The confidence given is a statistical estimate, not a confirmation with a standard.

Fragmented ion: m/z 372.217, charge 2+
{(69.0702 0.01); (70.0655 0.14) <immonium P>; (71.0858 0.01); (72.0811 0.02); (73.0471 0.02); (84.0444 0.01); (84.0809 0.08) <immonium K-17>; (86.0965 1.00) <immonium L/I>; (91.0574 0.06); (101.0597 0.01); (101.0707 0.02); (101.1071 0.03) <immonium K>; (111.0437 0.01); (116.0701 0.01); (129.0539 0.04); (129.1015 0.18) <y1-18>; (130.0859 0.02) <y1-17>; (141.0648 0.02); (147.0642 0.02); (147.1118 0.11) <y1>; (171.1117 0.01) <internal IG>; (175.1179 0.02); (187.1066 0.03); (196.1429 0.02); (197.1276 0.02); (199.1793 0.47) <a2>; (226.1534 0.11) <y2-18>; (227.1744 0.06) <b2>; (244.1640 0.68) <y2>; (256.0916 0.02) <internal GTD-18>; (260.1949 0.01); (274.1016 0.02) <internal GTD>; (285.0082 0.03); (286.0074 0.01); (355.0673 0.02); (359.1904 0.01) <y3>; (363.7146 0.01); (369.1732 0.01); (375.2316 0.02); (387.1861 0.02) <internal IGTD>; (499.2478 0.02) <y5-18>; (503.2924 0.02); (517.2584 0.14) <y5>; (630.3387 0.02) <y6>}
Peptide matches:
  LIGTDPK: 99%
Chemical formula: C33H58N8O11; Intensity explained: 86%; Bonds covered: 5 of 6; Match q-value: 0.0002; Protein: Putative periplasmic serine endoprotease DegP-like (NITMOv2_3472, A0A0K2GG75); Location: 172-178

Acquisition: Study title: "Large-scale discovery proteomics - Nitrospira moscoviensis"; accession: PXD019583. The biological material was derived from Nitrospira moscoviensis. Conditions of this sample: run type: fraction series; strain: M-1; genome: NZ_CP011801.1; material: cells; medium: NOB mineral salts medium with nitrite; setting: membrane bioreactor, steady state; extract: soluble protein fraction, high pH reversed-phase fractionated; fraction: high pH fraction 2. The protein sample was treated with trypsin for digestion. Instrument: Q Exactive.